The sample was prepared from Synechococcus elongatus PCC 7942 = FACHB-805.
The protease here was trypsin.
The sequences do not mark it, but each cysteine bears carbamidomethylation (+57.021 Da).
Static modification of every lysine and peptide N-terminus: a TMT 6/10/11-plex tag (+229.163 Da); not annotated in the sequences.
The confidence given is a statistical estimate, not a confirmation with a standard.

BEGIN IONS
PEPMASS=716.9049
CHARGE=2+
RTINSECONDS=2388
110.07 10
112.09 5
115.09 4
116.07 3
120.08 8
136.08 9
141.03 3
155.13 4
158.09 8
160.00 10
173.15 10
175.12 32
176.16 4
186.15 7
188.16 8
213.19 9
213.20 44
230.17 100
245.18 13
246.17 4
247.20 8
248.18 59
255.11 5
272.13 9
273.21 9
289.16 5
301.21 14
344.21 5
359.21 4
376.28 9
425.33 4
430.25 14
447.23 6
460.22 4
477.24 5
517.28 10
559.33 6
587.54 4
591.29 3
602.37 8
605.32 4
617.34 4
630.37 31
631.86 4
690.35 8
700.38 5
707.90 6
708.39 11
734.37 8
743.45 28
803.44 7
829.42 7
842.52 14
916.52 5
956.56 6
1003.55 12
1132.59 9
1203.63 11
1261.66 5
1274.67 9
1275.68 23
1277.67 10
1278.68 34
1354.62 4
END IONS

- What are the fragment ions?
  230.17 = tag ion, 175.12 = y1, 630.37 = b4, 743.45 = b5, 301.21 = b1, 842.52 = b6, 430.25 = b2, 1003.55 = y9, 708.39 = precursor-NH3 2+, 517.28 = b3, 1132.59 = y10, 273.21 = a1, 272.13 = y2-NH3, 690.35 = y6, 602.37 = a4, 158.09 = y1-NH3, 803.44 = y7, 707.90 = precursor-H2O 2+, 956.56 = b7, 477.24 = y4, 289.16 = y2, 112.09 = immonium R-NH3, 916.52 = y8, 460.22 = y4-NH3, 591.29 = y5

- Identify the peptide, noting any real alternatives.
  AESLIVNSTNR
Assignment confidence: 0.99
Probably mixed in: NQLDELESTR [z=2] - 605.32 = y5, 700.38 = b4, 734.37 = y6, 829.42 = b5